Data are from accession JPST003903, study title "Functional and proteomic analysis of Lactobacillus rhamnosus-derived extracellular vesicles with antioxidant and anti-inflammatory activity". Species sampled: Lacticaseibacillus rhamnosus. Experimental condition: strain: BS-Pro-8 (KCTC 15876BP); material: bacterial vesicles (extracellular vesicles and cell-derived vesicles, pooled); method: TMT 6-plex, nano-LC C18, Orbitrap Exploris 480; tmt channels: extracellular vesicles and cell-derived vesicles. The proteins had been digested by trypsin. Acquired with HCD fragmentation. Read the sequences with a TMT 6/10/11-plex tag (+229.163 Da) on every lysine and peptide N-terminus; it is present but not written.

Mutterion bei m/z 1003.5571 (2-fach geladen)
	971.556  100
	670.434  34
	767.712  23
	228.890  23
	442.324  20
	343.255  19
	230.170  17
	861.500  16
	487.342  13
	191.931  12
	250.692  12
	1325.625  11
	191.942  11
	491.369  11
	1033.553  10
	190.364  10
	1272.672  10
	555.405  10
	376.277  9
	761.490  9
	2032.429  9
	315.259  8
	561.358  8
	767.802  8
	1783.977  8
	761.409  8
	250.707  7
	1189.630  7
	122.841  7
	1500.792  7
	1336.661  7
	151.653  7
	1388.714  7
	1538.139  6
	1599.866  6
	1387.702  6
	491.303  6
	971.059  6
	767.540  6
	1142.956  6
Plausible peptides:
1. IVLN(+0.98)M(+15.99)GVGDATQNAK 0.90
Chemical formula: C80[13C]8H150N20[15N]2O28S | Calculated monoisotopic mass: 2005.0920 Da | Mass error: +3.8 ppm | Explained intensity: 58% | Organism: Lacticaseibacillus rhamnosus
Matched peaks:
376.277 y1
561.358 y3
861.500 y6
1033.553 y8
1189.630 y10
1336.661 y11
343.255 b1
442.324 b2
555.405 b3
670.434 b4
1272.672 y11-CH4SO
1387.702 y12-CH4SO
1500.792 y13-CH4SO
1599.866 y14-CH4SO
315.259 a1
971.556 precursor-CH4SO(2+)
230.170 tag ion
1388.714 y12-CH4SO iso1